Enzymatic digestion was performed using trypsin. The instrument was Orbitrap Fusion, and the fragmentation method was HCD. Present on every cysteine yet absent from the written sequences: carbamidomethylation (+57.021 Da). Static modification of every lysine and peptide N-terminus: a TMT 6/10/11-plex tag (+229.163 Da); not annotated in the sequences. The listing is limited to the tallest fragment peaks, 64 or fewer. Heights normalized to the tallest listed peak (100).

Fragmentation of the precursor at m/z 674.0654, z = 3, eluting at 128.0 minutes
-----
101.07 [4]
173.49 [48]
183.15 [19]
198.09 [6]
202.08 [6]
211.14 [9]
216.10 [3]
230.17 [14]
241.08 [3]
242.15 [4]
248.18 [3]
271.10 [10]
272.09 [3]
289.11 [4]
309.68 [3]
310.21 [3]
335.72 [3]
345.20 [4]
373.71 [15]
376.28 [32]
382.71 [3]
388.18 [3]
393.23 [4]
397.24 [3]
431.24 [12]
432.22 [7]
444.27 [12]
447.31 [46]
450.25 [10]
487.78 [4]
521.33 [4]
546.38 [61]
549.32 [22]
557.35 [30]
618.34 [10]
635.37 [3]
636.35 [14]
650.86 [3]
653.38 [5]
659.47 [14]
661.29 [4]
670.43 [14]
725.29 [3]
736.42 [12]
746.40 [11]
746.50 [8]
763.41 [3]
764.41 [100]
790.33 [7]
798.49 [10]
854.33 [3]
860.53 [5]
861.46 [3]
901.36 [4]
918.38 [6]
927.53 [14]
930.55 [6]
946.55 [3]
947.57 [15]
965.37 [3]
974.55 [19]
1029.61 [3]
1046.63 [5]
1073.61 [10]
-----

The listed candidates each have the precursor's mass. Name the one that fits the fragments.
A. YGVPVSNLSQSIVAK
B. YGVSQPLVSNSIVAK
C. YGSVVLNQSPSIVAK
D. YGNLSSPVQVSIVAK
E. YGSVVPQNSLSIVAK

Answer B: YGVSQPLVSNSIVAK.

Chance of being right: 99%
Fragment annotation: imm. Q 101.07; PL-CO internal 183.15; SQ-H2O internal 198.09; SN internal 202.08; PL internal 211.14; SQ internal 216.10; whole tag 230.17; SNS-H2O internal 271.10; SNS internal 289.11; PLV internal 310.21; y1 376.28; VSNS internal 388.18; b1 393.23; PLVS internal 397.24; y2 447.31; b2 450.25; a3 521.33; y3 546.38; b3 549.32; b4-H2O 618.34; b4 636.35; y4 659.47; a5 736.42; b5-H2O 746.40; y5 746.50; b5 764.41; y6 860.53; b6 861.46; y7-NH3 930.55; a7 946.55; y7 947.57; b7 974.55; y8-NH3 1029.61; y8 1046.63; b8 1073.61
Probably mixed in: DVILQELQENDSSM[Oxidation]R, 3+, precursor 674.67. Ions: b2 444.27; b3 557.35; b4 670.43; y6 725.29; b5 798.49; y7 854.33; b6 927.53